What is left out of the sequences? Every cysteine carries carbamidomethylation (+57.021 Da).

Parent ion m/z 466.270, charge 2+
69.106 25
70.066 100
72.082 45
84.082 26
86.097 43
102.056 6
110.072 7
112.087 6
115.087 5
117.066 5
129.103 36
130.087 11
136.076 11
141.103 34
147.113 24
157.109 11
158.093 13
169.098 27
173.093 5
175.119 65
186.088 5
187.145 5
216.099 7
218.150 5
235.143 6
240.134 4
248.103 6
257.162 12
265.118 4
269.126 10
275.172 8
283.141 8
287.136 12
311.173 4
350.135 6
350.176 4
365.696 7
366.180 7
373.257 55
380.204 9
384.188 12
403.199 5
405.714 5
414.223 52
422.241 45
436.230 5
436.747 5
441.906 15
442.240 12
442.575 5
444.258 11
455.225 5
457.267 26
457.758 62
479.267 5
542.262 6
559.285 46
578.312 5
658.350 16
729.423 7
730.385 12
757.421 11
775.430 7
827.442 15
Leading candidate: RTSVN(+0.98)VVR
Probability: 0.99
Next best: nothing close
Modifications: deamidation on N5 | Chemical formula: C38H70N14O13 | Monoisotopic mass: 930.5247 Da | Bonds covered: 5 of 7 | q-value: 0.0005 | Source protein: Carbamoyl-phosphate synthase [ammonia], mitochondrial (Cps1, Q8C196) | Order not shown by the fragments: T2-V4
Peak assignments:
* 72.082 = immonium V
* 112.087 = immonium R-NH3
* 157.109 = y1-H2O
* 158.093 = y1-NH3
* 175.119 = y1
* 257.162 = y2-NH3
* 373.257 = y3
* 444.258 = b4
* 457.267 = prec-H2O²⁺
* 457.758 = prec-NH3²⁺
* 542.262 = b5-NH3
* 559.285 = b5
* 658.350 = b6
* 729.423 = a7
* 757.421 = b7
* 775.430 = y7

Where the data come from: The origin of the sample is Mus musculus. The study asks how the mRNA-binding protein CLUH organises mitochondrial metabolism in liver cells in response to nutrients. Label-free proteomics compared primary hepatocytes from liver-specific Cluh knockout mice and wild-type littermates, under basal glucose-rich medium and after 2 h of HBSS starvation. Sample details: material: primary hepatocytes; genotype: liver-specific Cluh knockout. The enzyme used for digestion was trypsin. MS instrument: Q Exactive | fragmentation: HCD.